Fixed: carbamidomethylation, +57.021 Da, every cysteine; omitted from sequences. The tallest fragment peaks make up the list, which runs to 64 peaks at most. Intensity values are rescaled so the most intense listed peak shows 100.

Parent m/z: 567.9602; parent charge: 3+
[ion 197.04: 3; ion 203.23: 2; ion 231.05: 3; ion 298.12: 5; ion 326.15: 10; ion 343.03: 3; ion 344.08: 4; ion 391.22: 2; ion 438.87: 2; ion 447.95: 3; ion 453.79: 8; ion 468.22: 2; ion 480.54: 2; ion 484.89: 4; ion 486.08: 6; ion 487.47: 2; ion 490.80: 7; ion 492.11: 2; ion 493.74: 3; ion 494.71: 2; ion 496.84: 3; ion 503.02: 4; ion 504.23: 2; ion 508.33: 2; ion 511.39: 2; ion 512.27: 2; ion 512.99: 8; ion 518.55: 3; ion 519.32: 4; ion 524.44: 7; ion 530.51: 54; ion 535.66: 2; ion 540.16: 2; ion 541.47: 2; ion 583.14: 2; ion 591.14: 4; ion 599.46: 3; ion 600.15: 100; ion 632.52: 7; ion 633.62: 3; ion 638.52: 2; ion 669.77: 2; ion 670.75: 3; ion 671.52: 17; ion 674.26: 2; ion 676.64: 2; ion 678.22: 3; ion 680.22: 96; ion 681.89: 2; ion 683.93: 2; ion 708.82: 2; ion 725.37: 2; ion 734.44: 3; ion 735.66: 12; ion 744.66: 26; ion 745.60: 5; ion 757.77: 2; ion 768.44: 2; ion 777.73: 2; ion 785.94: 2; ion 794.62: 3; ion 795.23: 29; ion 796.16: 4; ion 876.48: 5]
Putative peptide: (ac)-ATECPPKMILRKSE
ID confidence: very high
Also possible: n/a
Modifications: acetylation on the N-terminus
Error: -0.1 ppm
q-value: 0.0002
Species: Schizosaccharomyces pombe
Matched peaks: y10++ 600.15, y11++ 680.22, y13+++ 530.51, y13++ 795.23, y12++ 744.66, y12-H2O++ 735.66, b3-H2O 326.15, y11+++ 453.79, y5 632.52, y7 876.48, y4 519.32, y8++ 503.02, b3 344.08, b12++ 734.44, y5 iso1 633.62, y7++ 438.87

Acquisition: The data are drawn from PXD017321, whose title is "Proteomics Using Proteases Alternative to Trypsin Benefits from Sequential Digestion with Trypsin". The material is from Schizosaccharomyces pombe OY26. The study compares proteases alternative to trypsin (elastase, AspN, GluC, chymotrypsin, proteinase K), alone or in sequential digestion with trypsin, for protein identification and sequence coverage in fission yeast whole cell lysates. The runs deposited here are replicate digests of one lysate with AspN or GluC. Experimental condition: strain: oy26; material: whole cell lysate; extract: in-gel digest with GluC. Cleavage enzyme: Glu-C. Measured on LTQ Orbitrap Elite (CID). Fragment m/z values are accurate only to about 0.5.